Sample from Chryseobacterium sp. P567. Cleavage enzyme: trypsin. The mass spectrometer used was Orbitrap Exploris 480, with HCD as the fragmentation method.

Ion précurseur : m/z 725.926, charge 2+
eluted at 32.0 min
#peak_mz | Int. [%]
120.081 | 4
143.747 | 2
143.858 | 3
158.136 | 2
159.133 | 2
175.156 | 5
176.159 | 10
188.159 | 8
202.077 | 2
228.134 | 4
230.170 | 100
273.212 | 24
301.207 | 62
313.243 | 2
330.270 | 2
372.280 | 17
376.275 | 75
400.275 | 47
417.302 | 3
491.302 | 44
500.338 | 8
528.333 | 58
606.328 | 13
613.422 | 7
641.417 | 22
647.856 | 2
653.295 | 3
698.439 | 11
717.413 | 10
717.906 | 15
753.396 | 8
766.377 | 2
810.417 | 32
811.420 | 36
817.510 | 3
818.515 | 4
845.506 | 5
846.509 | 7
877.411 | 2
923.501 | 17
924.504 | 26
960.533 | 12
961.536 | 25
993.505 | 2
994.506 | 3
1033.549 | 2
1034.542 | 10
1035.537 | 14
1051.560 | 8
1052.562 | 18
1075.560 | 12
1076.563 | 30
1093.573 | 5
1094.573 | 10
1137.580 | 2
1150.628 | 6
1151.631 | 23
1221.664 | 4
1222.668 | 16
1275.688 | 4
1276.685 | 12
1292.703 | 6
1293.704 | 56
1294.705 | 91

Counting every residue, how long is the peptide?
A total of 9 residues.

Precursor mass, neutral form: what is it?
By the relation M = (m/z − 1.00728) × 2, M is 1449.837 Da.

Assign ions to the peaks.
* 120.081 = F immonium
* 228.134 = internal VQ
* 230.170 = cleaved tag
* 273.212 = a(1)
* 301.207 = b(1)
* 372.280 = a(2)
* 376.275 = y(1)
* 400.275 = b(2)
* 491.302 = y(2)
* 500.338 = a(3)
* 528.333 = b(3)
* 606.328 = y(3)
* 613.422 = a(4)
* 641.417 = b(4)
* 698.439 = b(5)
* 753.396 = y(4)
* 810.417 = y(5)
* 817.510 = a(6)
* 845.506 = b(6)
* 923.501 = y(6)
* 960.533 = b(7)
* 1033.549 = y(7)-18
* 1034.542 = y(7)-17
* 1051.560 = y(7)
* 1075.560 = b(8)
* 1150.628 = y(8)

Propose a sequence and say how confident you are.
(tmt)-AVQLGFDDK(tmt)
P(correct): 90%

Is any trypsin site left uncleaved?
None present.